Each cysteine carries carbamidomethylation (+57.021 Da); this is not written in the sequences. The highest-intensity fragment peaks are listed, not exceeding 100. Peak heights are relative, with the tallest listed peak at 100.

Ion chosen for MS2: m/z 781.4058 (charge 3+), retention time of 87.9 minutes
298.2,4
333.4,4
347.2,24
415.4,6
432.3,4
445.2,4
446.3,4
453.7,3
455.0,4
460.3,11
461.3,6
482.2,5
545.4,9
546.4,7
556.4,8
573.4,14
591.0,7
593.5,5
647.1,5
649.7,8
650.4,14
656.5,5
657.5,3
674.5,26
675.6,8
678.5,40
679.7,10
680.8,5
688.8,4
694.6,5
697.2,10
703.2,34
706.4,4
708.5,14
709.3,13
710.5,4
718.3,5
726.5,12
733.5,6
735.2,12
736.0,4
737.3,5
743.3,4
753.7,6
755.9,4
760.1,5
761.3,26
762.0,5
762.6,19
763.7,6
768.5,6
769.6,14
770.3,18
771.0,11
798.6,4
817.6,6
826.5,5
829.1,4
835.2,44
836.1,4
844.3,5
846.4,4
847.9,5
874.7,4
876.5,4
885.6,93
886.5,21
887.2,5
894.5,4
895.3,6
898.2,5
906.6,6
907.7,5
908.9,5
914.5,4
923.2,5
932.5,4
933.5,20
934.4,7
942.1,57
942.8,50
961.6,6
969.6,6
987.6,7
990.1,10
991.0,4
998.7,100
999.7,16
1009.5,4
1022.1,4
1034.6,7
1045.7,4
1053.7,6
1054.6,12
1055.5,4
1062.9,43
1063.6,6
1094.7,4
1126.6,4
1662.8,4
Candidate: AFQILTEALGSLDSISQNSGLR with a sodium ion in place of a proton (+21.982 Da); the site is not settled (prob. 90%)
Protein: Uncharacterized protein (Tb09.160.3220, Q38F80)
Taxon: Trypanosoma brucei
Marked peaks: {"y7": 761.3, "y9": 961.6, "y12^2+": 649.7, "y13^2+": 678.5, "y15^2+": 770.3, "y17^2+": 885.6, "y18^2+": 942.1, "y19^2+": 998.7, "y20^2+": 1062.9, "b3": 347.2, "b4": 460.3, "b5": 573.4, "b9": 987.6, "b5-17": 556.4, "b9-18": 969.6, "a5": 545.4, "y6 or b6": 674.5, "y14^2+ or b14^2+": 735.2, "b16^2+ or y16^2+": 835.2}

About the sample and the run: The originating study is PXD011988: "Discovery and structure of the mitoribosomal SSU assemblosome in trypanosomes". Sample organism: Trypanosoma brucei brucei TREU927. Conditions of this sample: strain: TREU927; material: affinity-purified mitoribosomal small subunit assembly intermediate. Protease: trypsin. Data acquired on LTQ Orbitrap Elite. MS2 resolution: low (0.5 m/z tolerance).